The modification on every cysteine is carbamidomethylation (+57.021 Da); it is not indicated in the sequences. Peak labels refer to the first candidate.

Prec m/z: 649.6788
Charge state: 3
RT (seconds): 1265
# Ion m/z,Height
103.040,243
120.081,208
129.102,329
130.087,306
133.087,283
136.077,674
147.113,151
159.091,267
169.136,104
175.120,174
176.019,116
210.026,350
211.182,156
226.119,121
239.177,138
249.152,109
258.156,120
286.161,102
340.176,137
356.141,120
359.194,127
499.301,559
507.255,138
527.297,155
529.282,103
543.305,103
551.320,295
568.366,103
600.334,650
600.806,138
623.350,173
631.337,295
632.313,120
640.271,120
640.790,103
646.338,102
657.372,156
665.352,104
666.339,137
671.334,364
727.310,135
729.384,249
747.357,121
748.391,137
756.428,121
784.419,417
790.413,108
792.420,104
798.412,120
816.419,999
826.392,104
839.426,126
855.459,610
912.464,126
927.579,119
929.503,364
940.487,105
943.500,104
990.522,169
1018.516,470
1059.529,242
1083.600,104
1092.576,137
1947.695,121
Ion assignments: y1 +R 175.120, y4 +PQV 499.301, y6 +ET 729.384, y7 +S 816.419, y8 +I 929.503, y9 +Y 1092.576, b6 671.334, b7 +I 784.419, b8 +A 855.459, b9 +Y 1018.516, y7-H2O 798.412, y8-NH3 912.464, y12-H2O^2 665.352, b2-H2O^2 120.081, b11-H2O^2 600.806, a7 756.428, a9 990.522, PQ internal 226.119, Y immonium 136.077
Hits:
1. KQLDDAIAYISETPQVR 99%
Chemical formula: C85H139N23O29; Calculated monoisotopic mass: 1946.0109 Da; Precursor mass error: +1.9 ppm; Share of listed intensity explained: 45%; Protein match: L-lysine 2,3-aminomutase (CAB88_11195, A0A0K0QCW0); Precursor neutral mass: 1946.015 Da; Residues the ladder does not order: K1-A6, E12-T13, P14-V16

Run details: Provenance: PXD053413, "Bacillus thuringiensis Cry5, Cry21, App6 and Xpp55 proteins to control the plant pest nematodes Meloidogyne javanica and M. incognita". The specimen is from Bacillus thuringiensis. Protein (10 µg) reduced with DTT, alkylated with iodoacetamide, trypsin digested; nanoLC on C18 (7–40% acetonitrile, 20 min) with data-dependent acquisition on a TripleTOF 6600plus. The digestion used trypsin. The measurements were made on TripleTOF 6600.